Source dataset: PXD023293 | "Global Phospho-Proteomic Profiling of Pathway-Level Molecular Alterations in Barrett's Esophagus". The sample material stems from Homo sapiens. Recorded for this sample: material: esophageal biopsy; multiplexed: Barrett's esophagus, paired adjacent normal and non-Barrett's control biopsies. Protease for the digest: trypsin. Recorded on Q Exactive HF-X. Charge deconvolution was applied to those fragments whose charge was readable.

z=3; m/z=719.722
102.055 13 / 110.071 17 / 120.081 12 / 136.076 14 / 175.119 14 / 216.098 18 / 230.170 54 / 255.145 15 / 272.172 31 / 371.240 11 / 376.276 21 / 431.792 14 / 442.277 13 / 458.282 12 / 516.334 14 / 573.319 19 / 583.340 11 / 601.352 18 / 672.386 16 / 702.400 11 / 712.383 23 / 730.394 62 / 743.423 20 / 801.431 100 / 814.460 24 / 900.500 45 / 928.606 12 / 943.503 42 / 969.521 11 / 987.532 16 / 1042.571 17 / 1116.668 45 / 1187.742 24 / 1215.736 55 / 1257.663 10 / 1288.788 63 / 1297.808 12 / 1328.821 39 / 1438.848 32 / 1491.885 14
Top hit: [TMT6plex]-GVNTEAVSQVEAAVMAVPR 0.99
PTMs: a TMT 6/10/11-plex tag on the N-terminus
Formula: C89[13C]4H158N25[15N]O30S
Cleavages seen: 15 of 18
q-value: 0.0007
Ions assigned: 102.055: E immonium; 175.119: y1; 216.098: internal NT; 230.170: cleaved tag; 255.145: y2-17; 272.172: y2; 371.240: y3; 442.277: y4; 573.319: y5; 583.340: b4-18; 601.352: b4; 672.386: y6; 702.400: a5; 712.383: b5-18; 730.394: b5; 743.423: y7; 801.431: b6; 814.460: y8; 900.500: b7; 943.503: y9; 969.521: b8-18; 987.532: b8; 1042.571: y10; 1257.663: y12